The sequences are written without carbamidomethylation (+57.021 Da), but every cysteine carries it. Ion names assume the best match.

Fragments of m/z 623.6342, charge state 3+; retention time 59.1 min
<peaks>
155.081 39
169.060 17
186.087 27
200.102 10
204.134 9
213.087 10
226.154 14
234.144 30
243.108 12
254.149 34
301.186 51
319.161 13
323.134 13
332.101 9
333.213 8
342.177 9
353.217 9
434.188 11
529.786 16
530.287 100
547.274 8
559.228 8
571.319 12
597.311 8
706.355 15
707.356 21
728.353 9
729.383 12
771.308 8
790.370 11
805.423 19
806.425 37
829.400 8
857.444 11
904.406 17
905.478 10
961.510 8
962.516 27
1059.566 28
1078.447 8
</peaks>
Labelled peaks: [(204.13, "y2"), (301.19, "y3"), (571.32, "y6"), (729.38, "y8"), (857.44, "y10"), (559.23, "b6"), (771.31, "b8")]
Likeliest peptide: GAVCGNPDIQGASAGNVPGK
How sure: 90%
Could also be: none in contention
Mass error: -2.1 ppm; Cleavages seen: 7 of 19; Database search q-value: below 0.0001; Protein: Extensin-like C-terminal domain-containing protein (SPO3175, Q5LNM8); Species: Ruegeria pomeroyi
Apparently also in the isolation window: ANPGVVNQMVSK, charge 2, m/z 622.33; its peaks: b2 186.09, y2 234.14, y3 333.21, y6 706.36, y7 805.42, y9 961.51

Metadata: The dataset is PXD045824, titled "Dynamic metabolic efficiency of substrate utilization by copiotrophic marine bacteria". The study covers Alteromonas macleodii and Ruegeria pomeroyi DSS-3. Sample details: strain: DSS-3; material: cells; medium: acetate. Digested with trypsin. MS/MS acquired on Orbitrap Fusion.